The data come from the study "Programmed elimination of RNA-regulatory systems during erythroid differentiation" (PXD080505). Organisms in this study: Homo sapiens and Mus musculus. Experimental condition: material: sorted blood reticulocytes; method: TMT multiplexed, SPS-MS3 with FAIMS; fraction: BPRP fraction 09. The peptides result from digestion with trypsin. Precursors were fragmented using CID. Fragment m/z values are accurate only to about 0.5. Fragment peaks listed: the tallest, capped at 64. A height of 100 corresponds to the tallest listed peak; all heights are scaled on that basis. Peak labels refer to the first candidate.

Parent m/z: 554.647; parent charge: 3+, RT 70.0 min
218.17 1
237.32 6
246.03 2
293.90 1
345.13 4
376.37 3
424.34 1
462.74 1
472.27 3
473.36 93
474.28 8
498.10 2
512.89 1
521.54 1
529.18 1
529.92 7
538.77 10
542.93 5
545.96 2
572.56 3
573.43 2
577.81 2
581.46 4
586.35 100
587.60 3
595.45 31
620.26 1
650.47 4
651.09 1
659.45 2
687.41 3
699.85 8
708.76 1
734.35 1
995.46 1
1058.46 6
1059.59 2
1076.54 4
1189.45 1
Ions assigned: 376.37 is y1 | 473.36 is y2 | 586.35 is y3 | 687.41 is y4 | 246.03 is b2 | 345.13 is b3 | 734.35 is b6 | 1076.54 is b9 | 538.77 is b9(2+) | 650.47 is y9-H2O(2+) | 699.85 is y10-H2O(2+) | 1058.46 is b9-H2O | 529.92 is b9-H2O(2+) | 595.45 is y8(2+) or b10(2+) | 474.28 is y2+i | 1059.59 is b9-H2O+i
Possible peptides:
1. NMVQFNLQTLPK(tmt) (confidence 0.99)
Mods: a TMT 6/10/11-plex tag on K12
Chemical formula: C72[13C]4H125N18[15N]O20S
Monoisotopic mass: 1660.9174 Da
Bond coverage: 7 of 11
Protein match: Eukaryotic translation initiation factor 3 subunit D (Eif3d, O70194)
Organism: Mus musculus